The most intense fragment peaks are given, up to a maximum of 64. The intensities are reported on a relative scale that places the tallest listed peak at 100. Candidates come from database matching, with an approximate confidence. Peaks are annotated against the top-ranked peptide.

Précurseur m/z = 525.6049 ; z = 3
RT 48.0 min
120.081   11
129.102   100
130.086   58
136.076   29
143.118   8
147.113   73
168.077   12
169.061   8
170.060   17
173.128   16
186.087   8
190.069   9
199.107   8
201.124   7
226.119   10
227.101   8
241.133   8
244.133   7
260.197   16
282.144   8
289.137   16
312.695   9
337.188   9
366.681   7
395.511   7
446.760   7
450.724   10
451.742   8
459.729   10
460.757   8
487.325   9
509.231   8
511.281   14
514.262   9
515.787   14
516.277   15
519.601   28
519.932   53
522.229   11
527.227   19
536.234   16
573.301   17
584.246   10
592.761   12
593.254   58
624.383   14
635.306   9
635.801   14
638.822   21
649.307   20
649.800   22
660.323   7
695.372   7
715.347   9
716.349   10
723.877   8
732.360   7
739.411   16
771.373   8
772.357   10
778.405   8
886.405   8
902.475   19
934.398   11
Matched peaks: y1 = 147.11 | y2 = 260.20 | y4 = 487.33 | y5 = 624.38 | y5²⁺ = 312.70 | y6 = 739.41 | y7 = 902.48 | y7²⁺ = 451.74 | y8²⁺ = 515.79 | y9²⁺ = 573.30 | y10²⁺ = 638.82 | y12²⁺ = 723.88 | b2 = 186.09 | y1-H2O = 129.10 | y1-NH3 = 130.09 | b2-H2O = 168.08 | b2-NH3 = 169.06 | b3-NH3 = 282.14 | b5-H2O = 527.23 | b8-NH3 = 934.40 | b9-NH3²⁺ = 536.23 | b10-H2O²⁺ = 592.76 | b10-NH3²⁺ = 593.25 | b11-H2O²⁺ = 649.31 | b11-NH3²⁺ = 649.80 | prec-H2O³⁺ = 519.60 | prec-NH3³⁺ = 519.93 | immonium Y = 136.08
Putative IDs:
* QGLMDKYDHNLLK | secure
Mods: none
Theoretical neutral mass: 1573.7923 Da
Matched intensity: 66%
Bond coverage: 11 of 12
From protein: Fibrinogen C-terminal domain-containing protein (fga, A0A8C4DM08)
Location: 65-77
Species: Dicentrarchus labrax
Peptide ends: one end was not made by the enzyme
Order not shown by the fragments: N10-L11

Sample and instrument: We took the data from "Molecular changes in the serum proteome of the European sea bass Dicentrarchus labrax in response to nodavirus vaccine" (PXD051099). The sample comes from Dicentrarchus labrax. Experimental condition: material: blood serum. Digestion was done with trypsin. Instrument used: Orbitrap Exploris 480.